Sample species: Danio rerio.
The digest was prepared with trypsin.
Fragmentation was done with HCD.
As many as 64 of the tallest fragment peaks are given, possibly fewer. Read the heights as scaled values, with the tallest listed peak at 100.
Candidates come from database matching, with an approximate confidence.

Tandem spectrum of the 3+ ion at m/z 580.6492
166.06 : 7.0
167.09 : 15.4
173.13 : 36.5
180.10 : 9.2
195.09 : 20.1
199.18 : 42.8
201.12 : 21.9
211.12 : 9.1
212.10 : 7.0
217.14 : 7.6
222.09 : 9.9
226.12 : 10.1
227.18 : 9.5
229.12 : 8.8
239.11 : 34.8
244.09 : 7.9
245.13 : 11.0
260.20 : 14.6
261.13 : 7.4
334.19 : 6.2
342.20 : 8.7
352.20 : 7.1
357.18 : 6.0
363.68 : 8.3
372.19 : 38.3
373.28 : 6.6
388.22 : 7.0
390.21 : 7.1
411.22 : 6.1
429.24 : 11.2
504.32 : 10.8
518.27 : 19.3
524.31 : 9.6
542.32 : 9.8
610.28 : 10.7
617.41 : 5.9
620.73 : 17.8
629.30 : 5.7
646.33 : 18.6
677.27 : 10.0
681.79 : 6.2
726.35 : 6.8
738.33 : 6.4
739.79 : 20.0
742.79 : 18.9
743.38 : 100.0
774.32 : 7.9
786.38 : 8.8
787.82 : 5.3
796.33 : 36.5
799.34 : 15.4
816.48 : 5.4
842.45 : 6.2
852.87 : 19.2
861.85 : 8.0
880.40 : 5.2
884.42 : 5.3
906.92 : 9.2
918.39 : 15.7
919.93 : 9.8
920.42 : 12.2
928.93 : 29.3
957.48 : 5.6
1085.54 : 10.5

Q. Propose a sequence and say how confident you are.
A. TVIDLLGADVPQQTNR
Estimated confidence: confident, 99%
Other contenders: -

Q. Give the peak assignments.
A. [(390.21, "y3"), (518.27, "y4"), (646.33, "y5"), (743.38, "y6"), (372.19, "y6²⁺"), (842.45, "y7"), (957.48, "y8"), (1085.54, "y10"), (201.12, "b2"), (429.24, "b4"), (542.32, "b5"), (629.30, "y5-NH3"), (726.35, "y6-NH3"), (363.68, "y6-NH3²⁺"), (411.22, "b4-H2O"), (524.31, "b5-H2O"), (173.13, "a2"), (244.09, "int(GAD)"), (342.20, "int(IDL)"), (357.18, "int(LGAD)")]

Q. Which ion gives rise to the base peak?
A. The signal at m/z 743.38 is annotated y6: the last 6 residues (PQQTNR), charge 1+.

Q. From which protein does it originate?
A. Dentin sialophosphoprotein (si:dkey-229d11.5, E9QHY5), residues 845 to 860.